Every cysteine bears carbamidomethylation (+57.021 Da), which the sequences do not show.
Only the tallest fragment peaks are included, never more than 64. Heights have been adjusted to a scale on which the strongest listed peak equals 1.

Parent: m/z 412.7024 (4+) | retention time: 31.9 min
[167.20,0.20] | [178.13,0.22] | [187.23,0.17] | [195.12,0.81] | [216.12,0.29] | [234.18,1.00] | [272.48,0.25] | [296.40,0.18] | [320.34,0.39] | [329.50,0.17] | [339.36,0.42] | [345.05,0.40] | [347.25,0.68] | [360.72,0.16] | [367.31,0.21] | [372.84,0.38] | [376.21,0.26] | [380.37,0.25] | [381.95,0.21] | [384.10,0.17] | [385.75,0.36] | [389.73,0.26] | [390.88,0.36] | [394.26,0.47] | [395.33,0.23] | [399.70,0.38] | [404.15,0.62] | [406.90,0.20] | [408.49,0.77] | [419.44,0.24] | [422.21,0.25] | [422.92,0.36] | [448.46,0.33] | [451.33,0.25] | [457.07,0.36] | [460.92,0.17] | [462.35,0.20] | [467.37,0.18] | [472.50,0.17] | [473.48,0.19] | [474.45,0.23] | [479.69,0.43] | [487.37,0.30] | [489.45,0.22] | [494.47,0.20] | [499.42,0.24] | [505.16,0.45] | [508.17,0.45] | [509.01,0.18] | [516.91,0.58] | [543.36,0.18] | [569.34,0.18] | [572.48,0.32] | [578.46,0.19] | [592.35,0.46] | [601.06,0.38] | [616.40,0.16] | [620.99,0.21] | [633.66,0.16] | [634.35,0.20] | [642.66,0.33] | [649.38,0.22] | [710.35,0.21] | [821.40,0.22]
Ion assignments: 234.18 -> y2 +SK, 347.25 -> y3 +L, 195.12 -> b2 +GH, 380.37 -> b4 +KG, 543.36 -> b5 +Y, 422.21 -> b7²⁺ +YH, 479.69 -> b8²⁺ +D, 320.34 -> b8³⁺, 508.17 -> b9²⁺ +G, 339.36 -> b9³⁺, 572.48 -> b10²⁺ +Q, 601.06 -> b11²⁺ +G, 216.12 -> y2-H2O, 616.40 -> y6-NH3, 499.42 -> b9-H2O²⁺, 167.20 -> a2, 408.49 -> prec-H2O⁴⁺
Ranked matches:
1) GHKGYYHDGQGTLSK, probability 0.99
Modified residues: none
Error: +0.2 ppm
Share of listed intensity explained: 36%
Neutral mass: 1646.780 Da
Residues whose order the peaks leave open: G1-H2, K3-G4, Y6-H7, S14-K15

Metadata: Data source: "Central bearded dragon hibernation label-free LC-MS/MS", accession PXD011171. Sampled organism(s): Pogona vitticeps. enzyme=trypsin. MS/MS acquired on Orbitrap Fusion Lumos. Fragment m/z values are accurate only to about 0.5.